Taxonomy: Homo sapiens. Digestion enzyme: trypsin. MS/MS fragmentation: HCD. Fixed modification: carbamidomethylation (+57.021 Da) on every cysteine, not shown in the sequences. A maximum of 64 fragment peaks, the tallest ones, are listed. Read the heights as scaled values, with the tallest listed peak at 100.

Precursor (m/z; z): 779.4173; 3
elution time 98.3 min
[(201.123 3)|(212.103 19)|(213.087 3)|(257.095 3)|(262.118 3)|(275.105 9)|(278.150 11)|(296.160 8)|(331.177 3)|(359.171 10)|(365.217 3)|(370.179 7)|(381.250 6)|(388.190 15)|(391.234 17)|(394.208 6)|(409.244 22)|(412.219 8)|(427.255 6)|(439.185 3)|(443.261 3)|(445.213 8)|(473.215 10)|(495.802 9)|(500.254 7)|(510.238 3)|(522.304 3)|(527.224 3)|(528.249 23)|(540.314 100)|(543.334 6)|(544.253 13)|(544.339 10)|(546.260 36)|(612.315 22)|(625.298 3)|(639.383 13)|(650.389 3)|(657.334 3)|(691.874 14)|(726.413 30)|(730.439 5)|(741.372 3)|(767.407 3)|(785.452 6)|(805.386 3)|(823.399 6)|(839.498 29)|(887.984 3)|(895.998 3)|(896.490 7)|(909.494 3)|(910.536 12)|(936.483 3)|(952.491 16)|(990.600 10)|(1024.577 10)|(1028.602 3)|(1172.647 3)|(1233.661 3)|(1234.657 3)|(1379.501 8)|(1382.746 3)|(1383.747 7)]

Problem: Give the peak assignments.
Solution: y2-NH3+ (201.123); int PN (212.103); b2-H2O+ (257.095); int NF (262.118); b2+ (275.105); int TPP-H2O (278.150); int TPP (296.160); int PNF (359.171); int VPPA (365.217); b3-H2O+ (370.179); b3+ (388.190); int PPAGA (394.208); int PPTL (409.244); y5+ (443.261); b4+ (445.213); int PNFN (473.215); b5-H2O+ (528.249); y6+ (540.314); int PNFNA (544.253); b5+ (546.260); b6-H2O+ (625.298); y7+ (639.383); int PNFNAL (657.334); y14++ (691.874); y8+ (726.413); b8-H2O+ (823.399); y9+ (839.498); y18++ (895.998); y10+ (910.536); b9-H2O+ (936.483); y11+ (1024.577); y14+ (1382.746)

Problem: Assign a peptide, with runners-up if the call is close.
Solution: [Acetyl]-MTLGTPPTLPNFNALSVPPAGAK, probability 99%

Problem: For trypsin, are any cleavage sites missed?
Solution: The peptide contains none.